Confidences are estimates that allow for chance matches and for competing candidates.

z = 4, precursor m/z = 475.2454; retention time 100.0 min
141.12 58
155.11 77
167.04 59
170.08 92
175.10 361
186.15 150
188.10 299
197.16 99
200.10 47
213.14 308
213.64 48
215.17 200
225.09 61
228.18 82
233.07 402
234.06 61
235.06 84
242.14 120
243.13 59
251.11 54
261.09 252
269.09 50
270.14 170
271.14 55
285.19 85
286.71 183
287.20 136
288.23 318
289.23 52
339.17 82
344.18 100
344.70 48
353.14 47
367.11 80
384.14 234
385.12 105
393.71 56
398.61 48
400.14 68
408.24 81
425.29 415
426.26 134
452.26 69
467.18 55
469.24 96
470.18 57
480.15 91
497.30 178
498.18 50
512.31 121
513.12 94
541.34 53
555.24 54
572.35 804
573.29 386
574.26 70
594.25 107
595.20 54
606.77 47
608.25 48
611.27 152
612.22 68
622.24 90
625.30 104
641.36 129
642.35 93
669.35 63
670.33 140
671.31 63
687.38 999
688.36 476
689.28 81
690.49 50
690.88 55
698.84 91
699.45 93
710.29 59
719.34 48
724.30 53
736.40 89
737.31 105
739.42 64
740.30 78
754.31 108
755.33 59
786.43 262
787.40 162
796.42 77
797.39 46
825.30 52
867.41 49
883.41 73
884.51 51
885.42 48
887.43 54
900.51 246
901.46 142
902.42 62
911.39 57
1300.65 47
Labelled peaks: y1 +R = 175.10; y2 +L = 288.23; y3 +H = 425.29; y3(2+) = 213.14; y4 +F = 572.35; y4(2+) = 286.71; y5 +N(deam) = 687.38; y5(2+) = 344.18; y6 +V = 786.43; y6(2+) = 393.71; y7 +N = 900.51; y10(2+) +DNL = 622.24; y12(2+) +PG = 698.84; b2 +ME = 261.09; b13(2+) = 737.31; y2-18 = 270.14; y3-17 = 408.24; y5-18 = 669.35; y5-17 = 670.33; y11-18(2+) = 641.36; b8-18 = 867.41; a2 = 233.07; y3 13C = 426.26; y4 13C = 573.29; y5-17 13C = 671.31; y5 13C = 688.36; y6 13C = 787.40; y7 13C = 901.46
Sequence: MELKPGDNLNVN(deam)FHLR (near certain, 98%)
Calculated mass: 1896.9516 Da; Backbone bonds with an ion: 10 of 15; Source protein: Complement C3 (C3, P01027); Taxon: Mus musculus; Observed mass: 1896.952 Da; Stretches of unproven order: M1-E2, L3-K4, P5-G6, D7-L9

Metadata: The origin of the sample is Mus musculus. The proteins had been digested by trypsin. Fragment m/z values are accurate only to about 0.5.